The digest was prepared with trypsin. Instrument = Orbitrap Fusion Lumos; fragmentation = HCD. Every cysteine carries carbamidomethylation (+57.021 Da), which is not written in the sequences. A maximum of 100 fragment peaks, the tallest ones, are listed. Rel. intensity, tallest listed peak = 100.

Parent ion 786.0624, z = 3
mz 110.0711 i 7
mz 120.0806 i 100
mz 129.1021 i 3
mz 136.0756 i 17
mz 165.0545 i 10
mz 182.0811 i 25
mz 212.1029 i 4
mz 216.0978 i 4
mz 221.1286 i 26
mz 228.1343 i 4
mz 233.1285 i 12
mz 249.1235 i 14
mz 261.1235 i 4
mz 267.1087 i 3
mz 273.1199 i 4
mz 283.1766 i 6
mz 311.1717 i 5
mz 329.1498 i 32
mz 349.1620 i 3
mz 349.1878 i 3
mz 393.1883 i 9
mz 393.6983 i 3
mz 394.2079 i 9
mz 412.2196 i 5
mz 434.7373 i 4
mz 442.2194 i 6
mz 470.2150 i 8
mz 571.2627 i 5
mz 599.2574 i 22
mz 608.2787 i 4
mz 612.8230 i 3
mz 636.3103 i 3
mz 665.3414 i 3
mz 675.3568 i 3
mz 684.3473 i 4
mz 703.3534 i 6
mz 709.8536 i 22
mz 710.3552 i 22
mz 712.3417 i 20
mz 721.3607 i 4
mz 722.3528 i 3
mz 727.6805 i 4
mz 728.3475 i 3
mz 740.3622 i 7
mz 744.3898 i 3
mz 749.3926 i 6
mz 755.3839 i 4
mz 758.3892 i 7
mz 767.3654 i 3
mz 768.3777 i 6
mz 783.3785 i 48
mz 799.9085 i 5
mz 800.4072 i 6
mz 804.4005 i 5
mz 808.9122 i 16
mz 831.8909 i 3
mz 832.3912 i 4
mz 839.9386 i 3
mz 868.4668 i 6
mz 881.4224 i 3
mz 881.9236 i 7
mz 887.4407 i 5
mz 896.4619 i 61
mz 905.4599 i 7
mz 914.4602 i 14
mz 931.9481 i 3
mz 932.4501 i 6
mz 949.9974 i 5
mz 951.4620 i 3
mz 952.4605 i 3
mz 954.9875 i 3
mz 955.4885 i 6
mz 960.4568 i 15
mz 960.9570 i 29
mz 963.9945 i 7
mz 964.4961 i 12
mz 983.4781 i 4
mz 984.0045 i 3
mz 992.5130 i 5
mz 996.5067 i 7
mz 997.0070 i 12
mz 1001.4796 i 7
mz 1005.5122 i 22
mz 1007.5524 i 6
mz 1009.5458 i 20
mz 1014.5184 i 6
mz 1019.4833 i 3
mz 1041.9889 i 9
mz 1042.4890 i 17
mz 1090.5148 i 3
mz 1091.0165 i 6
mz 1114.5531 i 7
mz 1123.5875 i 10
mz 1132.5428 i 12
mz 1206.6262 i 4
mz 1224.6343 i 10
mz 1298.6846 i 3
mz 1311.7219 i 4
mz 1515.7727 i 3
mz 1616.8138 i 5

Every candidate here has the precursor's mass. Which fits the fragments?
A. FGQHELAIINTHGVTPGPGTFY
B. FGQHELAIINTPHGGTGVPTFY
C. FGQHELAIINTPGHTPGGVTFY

Result: C, FGQHELAIINTPGHTPGGVTFY. Matched ions (b and y): 15 for A, 16 for B and 20 for C.

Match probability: 0.99
Fragment annotation: 182.08 is y(1) | 329.15 is y(2) | 740.36 is y(7) | 1132.54 is y(11) | 470.22 is b(4) | 599.26 is b(5) | 712.34 is b(6) | 783.38 is b(7) | 896.46 is b(8) | 1009.55 is b(9) | 1123.59 is b(10) | 1224.63 is b(11) | 612.82 is b(11)++ | 1515.77 is b(14) | 758.39 is b(14)++ | 1616.81 is b(15) | 808.91 is b(15)++ | 914.46 is b(18)++ | 963.99 is b(19)++ | 1014.52 is b(20)++ | 722.35 is y(7)-H2O | 960.46 is y(9)-H2O | 992.51 is b(9)-NH3 | 1206.63 is b(11)-H2O | 799.91 is b(15)-H2O++ | 800.41 is b(15)-NH3++ | 905.46 is b(18)-H2O++ | 954.99 is b(19)-H2O++ | 955.49 is b(19)-NH3++ | 1005.51 is b(20)-H2O++ | 442.22 is a(4) | 571.26 is a(5) | 684.35 is a(6) | 755.38 is a(7) | 868.47 is a(8) | 212.10 is int(PGG) | 216.10 is int(NT) | 221.13 is int(TF-CO) | 228.13 is int(IN) | 249.12 is int(TF) | 267.11 is int(HE) | 311.17 is int(PGGV) | 393.19 is int(TPGH) | 412.22 is int(PGGVT) | 110.07 is immonium H | 120.08 is immonium F | 136.08 is immonium Y | 964.50 is b(19)++ M+1